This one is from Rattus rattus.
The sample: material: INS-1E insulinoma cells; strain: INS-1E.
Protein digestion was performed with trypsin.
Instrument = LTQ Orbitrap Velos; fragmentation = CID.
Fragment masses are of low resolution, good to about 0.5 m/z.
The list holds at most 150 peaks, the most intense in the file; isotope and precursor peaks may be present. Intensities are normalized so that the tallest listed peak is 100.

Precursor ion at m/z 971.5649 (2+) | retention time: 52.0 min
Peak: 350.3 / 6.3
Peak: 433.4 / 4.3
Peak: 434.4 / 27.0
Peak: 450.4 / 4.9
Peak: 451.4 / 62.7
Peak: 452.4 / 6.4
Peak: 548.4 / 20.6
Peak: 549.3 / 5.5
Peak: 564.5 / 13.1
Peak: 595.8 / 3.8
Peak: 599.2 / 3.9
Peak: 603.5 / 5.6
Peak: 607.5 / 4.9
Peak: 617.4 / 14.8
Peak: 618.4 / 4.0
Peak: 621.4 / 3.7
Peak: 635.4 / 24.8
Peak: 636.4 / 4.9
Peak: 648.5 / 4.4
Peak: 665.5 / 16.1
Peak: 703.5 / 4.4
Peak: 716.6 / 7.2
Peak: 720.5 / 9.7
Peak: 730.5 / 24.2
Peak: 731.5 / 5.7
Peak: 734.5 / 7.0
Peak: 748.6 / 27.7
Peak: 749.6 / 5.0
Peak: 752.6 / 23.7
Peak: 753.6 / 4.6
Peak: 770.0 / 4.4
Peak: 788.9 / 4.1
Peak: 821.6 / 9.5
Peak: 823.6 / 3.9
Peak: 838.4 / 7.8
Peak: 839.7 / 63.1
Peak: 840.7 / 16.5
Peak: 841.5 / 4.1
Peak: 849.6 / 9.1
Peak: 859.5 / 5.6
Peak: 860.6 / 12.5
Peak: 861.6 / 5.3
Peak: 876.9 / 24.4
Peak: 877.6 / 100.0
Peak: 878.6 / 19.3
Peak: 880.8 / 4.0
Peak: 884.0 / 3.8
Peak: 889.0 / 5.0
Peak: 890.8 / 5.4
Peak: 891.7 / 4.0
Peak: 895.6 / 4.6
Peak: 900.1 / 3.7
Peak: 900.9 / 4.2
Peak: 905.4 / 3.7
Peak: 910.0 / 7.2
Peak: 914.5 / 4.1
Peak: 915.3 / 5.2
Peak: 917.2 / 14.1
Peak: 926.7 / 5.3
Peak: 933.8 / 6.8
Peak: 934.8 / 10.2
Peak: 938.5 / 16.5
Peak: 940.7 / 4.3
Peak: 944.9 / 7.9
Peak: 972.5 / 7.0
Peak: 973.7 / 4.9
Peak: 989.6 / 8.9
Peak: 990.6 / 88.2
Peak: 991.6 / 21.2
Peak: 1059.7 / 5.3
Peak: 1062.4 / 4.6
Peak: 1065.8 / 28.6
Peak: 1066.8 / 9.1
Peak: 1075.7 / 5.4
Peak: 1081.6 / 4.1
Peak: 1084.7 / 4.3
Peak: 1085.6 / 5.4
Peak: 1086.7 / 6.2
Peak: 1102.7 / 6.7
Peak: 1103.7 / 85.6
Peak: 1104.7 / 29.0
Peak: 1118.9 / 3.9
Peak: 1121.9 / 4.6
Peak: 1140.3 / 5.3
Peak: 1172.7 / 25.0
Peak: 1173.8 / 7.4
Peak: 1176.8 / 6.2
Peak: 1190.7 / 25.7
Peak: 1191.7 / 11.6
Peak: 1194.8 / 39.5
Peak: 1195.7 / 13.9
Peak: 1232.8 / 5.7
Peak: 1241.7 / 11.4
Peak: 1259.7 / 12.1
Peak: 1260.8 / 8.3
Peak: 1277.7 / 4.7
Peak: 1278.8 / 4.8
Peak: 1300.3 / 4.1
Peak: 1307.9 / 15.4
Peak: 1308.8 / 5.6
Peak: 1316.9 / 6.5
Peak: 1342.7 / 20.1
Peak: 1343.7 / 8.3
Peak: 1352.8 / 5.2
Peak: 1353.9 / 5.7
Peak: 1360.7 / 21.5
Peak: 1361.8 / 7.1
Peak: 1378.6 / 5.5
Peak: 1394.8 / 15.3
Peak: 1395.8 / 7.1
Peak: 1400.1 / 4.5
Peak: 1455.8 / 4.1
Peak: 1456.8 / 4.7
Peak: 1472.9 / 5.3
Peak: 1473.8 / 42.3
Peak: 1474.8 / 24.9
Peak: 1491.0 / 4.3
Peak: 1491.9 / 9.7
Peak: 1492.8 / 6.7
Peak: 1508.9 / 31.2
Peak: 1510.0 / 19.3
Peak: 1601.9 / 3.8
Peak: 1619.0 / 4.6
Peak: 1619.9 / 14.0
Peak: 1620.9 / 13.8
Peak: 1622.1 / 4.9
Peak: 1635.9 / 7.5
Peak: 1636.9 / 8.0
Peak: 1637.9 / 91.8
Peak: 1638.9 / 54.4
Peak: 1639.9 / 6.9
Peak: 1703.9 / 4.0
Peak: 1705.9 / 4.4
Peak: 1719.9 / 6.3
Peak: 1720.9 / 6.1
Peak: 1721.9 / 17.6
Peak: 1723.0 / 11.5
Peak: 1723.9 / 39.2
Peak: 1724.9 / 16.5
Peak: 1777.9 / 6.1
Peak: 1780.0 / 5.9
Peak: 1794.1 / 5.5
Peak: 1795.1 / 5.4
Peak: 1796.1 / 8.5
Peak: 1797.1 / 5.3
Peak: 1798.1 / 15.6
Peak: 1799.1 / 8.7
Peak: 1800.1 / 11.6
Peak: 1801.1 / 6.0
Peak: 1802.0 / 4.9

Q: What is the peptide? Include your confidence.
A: [iTRAQ8plex]-ENSIEILSSTIK[iTRAQ8plex] (high)

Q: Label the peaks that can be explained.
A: 433.4 [y1-H2O]; 434.4 [b1]; 451.4 [y1]; 452.4 [y1 isotope]; 548.4 [b2]; 549.3 [b2 isotope]; 564.5 [y2]; 607.5 [a3]; 617.4 [b3-H2O]; 635.4 [b3]; 636.4 [b3 isotope]; 648.5 [y3-NH3]; 665.5 [y3]; 720.5 [a4]; 730.5 [b4-H2O]; 734.5 [y4-H2O]; 748.6 [b4]; 749.6 [b4 isotope]; 752.6 [y4]; 753.6 [y4 isotope]; 821.6 [y5-H2O]; 839.7 [y5]; 840.7 [y5 isotope]; 849.6 [a5]; 859.5 [b5-H2O]; 860.6 [b5-NH3]; 861.6 [b5-NH3 isotope]; 877.6 [b5]; 878.6 [b5 isotope]; 990.6 [b6]; 991.6 [b6 isotope]; 1065.8 [y7]; 1066.8 [y7 isotope]; 1085.6 [b7-H2O]; 1086.7 [b7-NH3]; 1103.7 [b7]; 1104.7 [b7 isotope]; 1172.7 [b8-H2O]; 1176.8 [y8-H2O]; 1190.7 [b8]; 1191.7 [b8 isotope]; 1194.8 [y8]; 1195.7 [y8 isotope]; 1259.7 [b9-H2O]; 1307.9 [y9]; 1308.8 [y9 isotope]; 1360.7 [b10-H2O]; 1394.8 [y10]; 1395.8 [y10 isotope]; 1473.8 [b11-H2O]; 1474.8 [b11-H2O isotope]; 1491.0 [y11-H2O]; 1491.9 [b11]; 1492.8 [b11 isotope]; 1508.9 [y11]; 1510.0 [y11 isotope]

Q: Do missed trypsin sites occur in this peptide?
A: There are none.

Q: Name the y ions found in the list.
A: y1, y2, y3, y4, y5, y7, y8, y9, y10 and y11.